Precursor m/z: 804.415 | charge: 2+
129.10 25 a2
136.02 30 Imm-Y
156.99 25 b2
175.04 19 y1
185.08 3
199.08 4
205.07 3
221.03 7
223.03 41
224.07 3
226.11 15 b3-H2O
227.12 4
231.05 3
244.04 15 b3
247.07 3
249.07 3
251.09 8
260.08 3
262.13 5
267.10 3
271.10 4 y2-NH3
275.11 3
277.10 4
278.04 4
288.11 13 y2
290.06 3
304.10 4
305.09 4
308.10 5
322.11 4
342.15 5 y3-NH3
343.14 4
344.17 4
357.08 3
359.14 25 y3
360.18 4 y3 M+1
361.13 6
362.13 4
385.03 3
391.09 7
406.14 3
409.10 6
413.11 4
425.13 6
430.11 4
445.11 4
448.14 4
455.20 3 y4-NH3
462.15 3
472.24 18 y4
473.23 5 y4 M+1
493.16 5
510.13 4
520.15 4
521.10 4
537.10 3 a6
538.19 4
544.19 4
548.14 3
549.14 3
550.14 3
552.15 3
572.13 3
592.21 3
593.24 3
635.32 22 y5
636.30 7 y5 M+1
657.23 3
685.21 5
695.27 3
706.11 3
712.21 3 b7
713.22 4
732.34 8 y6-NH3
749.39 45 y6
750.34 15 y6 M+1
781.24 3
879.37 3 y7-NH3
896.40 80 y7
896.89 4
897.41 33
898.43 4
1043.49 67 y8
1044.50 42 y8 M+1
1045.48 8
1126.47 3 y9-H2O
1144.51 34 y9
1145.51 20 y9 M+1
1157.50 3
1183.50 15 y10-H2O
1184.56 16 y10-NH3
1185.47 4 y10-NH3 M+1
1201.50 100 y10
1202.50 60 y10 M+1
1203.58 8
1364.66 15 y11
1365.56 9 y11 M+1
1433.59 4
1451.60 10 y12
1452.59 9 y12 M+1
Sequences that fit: {"GVSYGTFFNYIALR": 0.99}
Modified residues: none
Share of listed intensity explained: 71%
Bond coverage: 12 of 13
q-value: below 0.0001
Protein: Photosystem antenna protein-like (Tery_2483, Q111Y3)
Organism: Trichodesmium erythraeum
Measured neutral mass: 1606.815 Da
Order taken from the database: G1-V2

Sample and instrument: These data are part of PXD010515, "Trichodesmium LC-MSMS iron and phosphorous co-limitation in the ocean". Biological source: Trichodesmium erythraeum IMS101. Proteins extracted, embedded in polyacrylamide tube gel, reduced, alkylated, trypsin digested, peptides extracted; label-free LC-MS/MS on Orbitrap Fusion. Sample details: strain: IMS101. Protein cleavage by trypsin. Mass spectrometer: Orbitrap Fusion. Fragment m/z values are accurate only to about 0.5.